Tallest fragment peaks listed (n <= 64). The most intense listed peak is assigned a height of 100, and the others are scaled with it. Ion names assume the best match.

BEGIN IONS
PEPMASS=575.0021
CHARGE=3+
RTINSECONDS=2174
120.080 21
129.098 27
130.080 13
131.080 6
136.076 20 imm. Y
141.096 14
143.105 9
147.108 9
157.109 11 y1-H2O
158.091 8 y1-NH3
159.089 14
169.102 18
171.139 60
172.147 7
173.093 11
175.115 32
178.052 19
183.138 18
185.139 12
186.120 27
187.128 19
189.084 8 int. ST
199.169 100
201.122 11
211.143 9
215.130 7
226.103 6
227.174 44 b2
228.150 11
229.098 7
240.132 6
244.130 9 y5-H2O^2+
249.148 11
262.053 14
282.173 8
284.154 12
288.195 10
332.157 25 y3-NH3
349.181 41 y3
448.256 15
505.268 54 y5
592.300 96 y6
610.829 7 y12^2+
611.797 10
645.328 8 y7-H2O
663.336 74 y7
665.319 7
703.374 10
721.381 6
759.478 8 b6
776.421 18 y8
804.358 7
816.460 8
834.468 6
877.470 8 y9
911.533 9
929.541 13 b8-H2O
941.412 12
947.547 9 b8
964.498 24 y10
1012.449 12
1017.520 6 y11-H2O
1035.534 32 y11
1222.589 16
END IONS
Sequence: LLIYK(cam)ASTLASGVSSR, 0.90
Modified residues: carbamidomethylation on K5
Elemental formula: C76H131N21O24
Explained intensity: 44%
Cleavages seen: 10 of 15
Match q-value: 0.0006
Measured neutral mass: 1721.984 Da

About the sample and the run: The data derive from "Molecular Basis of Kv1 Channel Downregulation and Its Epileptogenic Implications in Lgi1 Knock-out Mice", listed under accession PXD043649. Biological source: Mus musculus. Recorded for this sample: extract: anti-Kv1.2 immunoprecipitate (CHAPS-solubilised). Digestion was done with trypsin. MS/MS acquired on Q Exactive.